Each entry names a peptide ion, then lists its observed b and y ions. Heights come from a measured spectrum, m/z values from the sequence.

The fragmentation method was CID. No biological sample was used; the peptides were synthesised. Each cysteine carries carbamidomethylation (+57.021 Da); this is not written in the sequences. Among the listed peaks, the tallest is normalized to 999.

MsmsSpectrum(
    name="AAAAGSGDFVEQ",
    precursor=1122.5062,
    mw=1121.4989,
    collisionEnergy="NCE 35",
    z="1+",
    mz_array=[522.26, 601.26, 637.28, 694.30, 748.33, 781.34, 838.36, 847.39, 909.39, 976.44, 980.43, 1051.47],
    intensity_array=[40, 100, 10, 80, 250, 80, 390, 839, 330, 999, 340, 10],
    assignment=["y(4)", "b(8)", "y(5)", "y(6)", "b(9)", "y(7)", "y(8)", "b(10)", "y(9)", "b(11)", "y(10)", "y(11)"]
)

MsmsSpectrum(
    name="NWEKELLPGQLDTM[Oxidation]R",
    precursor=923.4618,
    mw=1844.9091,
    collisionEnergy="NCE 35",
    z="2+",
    mz_array=[301.13, 418.70, 423.20, 430.17, 538.23, 558.27, 651.31, 687.31, 708.88, 773.40, 779.37, 800.39, 836.39, 866.44, 913.48, 933.45, 1010.53, 1046.53, 1159.61, 1195.61, 1288.66, 1308.69, 1416.75, 1423.72, 1671.80],
    intensity_array=[47, 12, 82, 82, 35, 24, 47, 94, 118, 94, 24, 235, 47, 35, 458, 999, 24, 259, 176, 24, 165, 35, 47, 94, 12],
    assignment=["b(2)", "y(7)++", "y(3)", "b(3)", "y(4)", "b(4)", "y(5)", "b(5)", "y(12)++", "y(13)++", "y(6)", "b(6)", "y(7)", "y(14)++", "b(7)", "y(8)", "b(8)", "y(9)", "y(10)", "b(10)", "y(11)", "b(11)", "y(12)", "b(12)", "b(14)"]
)

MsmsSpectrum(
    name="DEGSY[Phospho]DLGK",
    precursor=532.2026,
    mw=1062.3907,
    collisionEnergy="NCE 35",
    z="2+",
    mz_array=[204.13, 216.63, 245.08, 302.10, 317.22, 389.13, 410.17, 432.25, 474.69, 675.27, 747.19, 762.31, 819.33, 860.27, 917.29],
    intensity_array=[40, 200, 310, 40, 60, 60, 80, 30, 40, 180, 40, 100, 999, 30, 20],
    assignment=["y(2)", "y(4)++", "b(2)", "b(3)", "y(3)", "b(4)", "y(7)++", "y(4)", "y(8)++", "y(5)", "b(6)", "y(6)", "y(7)", "b(7)", "b(8)"]
)

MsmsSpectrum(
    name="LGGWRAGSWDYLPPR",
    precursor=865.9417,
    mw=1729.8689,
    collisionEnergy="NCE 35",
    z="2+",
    mz_array=[369.22, 414.21, 482.31, 543.76, 570.31, 581.29, 625.29, 641.35, 645.37, 681.83, 698.37, 730.36, 752.38, 760.40, 780.89, 785.41, 946.48, 971.48, 1033.51, 1086.51, 1090.53, 1161.57, 1249.57, 1317.67, 1362.66, 1556.76],
    intensity_array=[170, 10, 40, 10, 70, 10, 20, 20, 999, 10, 10, 10, 40, 50, 60, 20, 30, 20, 30, 929, 90, 160, 60, 10, 240, 20],
    assignment=["y(3)", "b(4)", "y(4)", "b(10)++", "b(5)", "y(10)++", "b(11)++", "b(6)", "y(5)", "b(12)++", "b(7)", "b(13)++", "y(12)++", "y(6)", "y(13)++", "b(8)", "y(7)", "b(9)", "y(8)", "b(10)", "y(9)", "y(10)", "b(11)", "y(11)", "b(12)", "b(14)"]
)

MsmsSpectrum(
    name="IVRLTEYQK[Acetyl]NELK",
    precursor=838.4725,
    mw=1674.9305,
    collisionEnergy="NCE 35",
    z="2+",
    mz_array=[260.20, 356.72, 369.26, 389.24, 438.25, 482.34, 503.28, 583.39, 587.33, 597.80, 644.36, 654.35, 673.39, 708.88, 712.44, 732.40, 765.42, 781.93, 801.45, 875.50, 964.51, 1003.56, 1093.55, 1173.66, 1194.60, 1287.71, 1307.68, 1416.75, 1529.83],
    intensity_array=[130, 60, 130, 50, 20, 80, 140, 160, 180, 20, 120, 20, 310, 569, 799, 100, 80, 50, 180, 370, 490, 689, 150, 669, 160, 200, 170, 999, 519],
    assignment=["y(2)", "b(6)++", "b(3)", "y(3)", "b(7)++", "b(4)", "y(4)", "b(5)", "b(9)++", "y(9)++", "b(10)++", "y(10)++", "y(5)", "b(11)++", "b(6)", "y(11)++", "b(12)++", "y(12)++", "y(6)", "b(7)", "y(7)", "b(8)", "y(8)", "b(9)", "y(9)", "b(10)", "y(10)", "b(11)", "b(12)"]
)

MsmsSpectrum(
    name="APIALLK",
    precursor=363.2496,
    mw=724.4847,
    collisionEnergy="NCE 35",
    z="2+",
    mz_array=[147.11, 169.10, 260.20, 279.20, 282.18, 327.73, 353.22, 373.28, 444.32, 466.30, 557.40, 579.39, 654.45],
    intensity_array=[40, 110, 20, 70, 40, 999, 20, 30, 120, 40, 320, 40, 60],
    assignment=["y(1)", "b(2)", "y(2)", "y(5)++", "b(3)", "y(6)++", "b(4)", "y(3)", "y(4)", "b(5)", "y(5)", "b(6)", "y(6)"]
)